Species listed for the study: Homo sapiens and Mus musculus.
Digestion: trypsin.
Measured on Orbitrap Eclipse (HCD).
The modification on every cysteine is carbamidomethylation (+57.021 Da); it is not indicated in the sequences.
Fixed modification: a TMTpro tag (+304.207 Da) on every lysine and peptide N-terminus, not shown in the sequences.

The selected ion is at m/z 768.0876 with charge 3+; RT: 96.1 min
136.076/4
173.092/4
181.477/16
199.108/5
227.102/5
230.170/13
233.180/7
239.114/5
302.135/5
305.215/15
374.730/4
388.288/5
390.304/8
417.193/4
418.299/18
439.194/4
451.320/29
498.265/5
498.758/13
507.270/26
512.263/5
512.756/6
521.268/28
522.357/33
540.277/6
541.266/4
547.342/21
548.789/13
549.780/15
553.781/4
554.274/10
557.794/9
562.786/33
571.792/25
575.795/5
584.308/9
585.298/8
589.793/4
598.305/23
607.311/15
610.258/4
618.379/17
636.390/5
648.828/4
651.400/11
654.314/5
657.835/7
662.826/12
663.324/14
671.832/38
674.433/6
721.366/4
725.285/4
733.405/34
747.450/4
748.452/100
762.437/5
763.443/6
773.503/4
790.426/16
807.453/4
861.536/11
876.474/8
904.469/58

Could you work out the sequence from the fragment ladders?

Neutral precursor mass: 2301.241 Da, from m/z 768.0876 at charge 3+.

y ladder (C-terminus first), start = water + proton (19.018):
y1 451.320: +432.302 = K(+304.21)
y2 522.357: +71.037 = A
y3 651.400: +129.043 = E
y4 748.452: +97.052 = P
y5 861.536: +113.084 = L/I
What remains between the final y ion and the whole peptide (MH+)? 1440.71 = a stretch of undetermined residues

Stepping through the b ions from the N-terminus, beginning from a proton (1.007):
b1 418.299: +417.292 = L/I with the terminal +304.21
b2 547.342: +129.043 = E
b3 618.379: +71.037 = A
b4 733.405: +115.026 = tentatively D
b5 790.426: +57.021 = G
b6 904.469: +114.043 = N

b 904.469 plus y 861.536 differs from the neutral mass plus two protons by 537.25 = a stretch of undetermined residues

Reading, N- to C-terminus: LEA[115.026]GN[537.25]LPEAK (unresolved stretches are given as masses). L stands for leucine or isoleucine, which have the same mass.

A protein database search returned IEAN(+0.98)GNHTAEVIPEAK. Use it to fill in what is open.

115.026 = N(+0.98) (calculated 115.027)
537.25 = HTAEV (calculated 537.255)
The whole peptide comes to 2301.246 Da, against 2301.241 measured.

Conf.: near certain, 99%
Annotated peaks:
mz,ion
173.092,int(TA)
199.108,int(PE-28)
227.102,int(PE)
239.114,int(HT)
302.135,int(TAE)
305.215,tag ion
374.730,y4^2+
390.304,a1
418.299,b1
439.194,int(HTAE)
451.320,y1
512.263,b7-18^2+
512.756,b7-17^2+
521.268,b7^2+
522.357,y2
547.342,b2
562.786,b8-18^2+
571.792,b8^2+
598.305,b9-18^2+
607.311,b9^2+
618.379,b3
651.400,y3
662.826,b10-18^2+
663.324,b10-17^2+
671.832,b10^2+
721.366,b11^2+
733.405,b4
748.452,y4
762.437,a5
790.426,b5
861.536,y5
876.474,a6
904.469,b6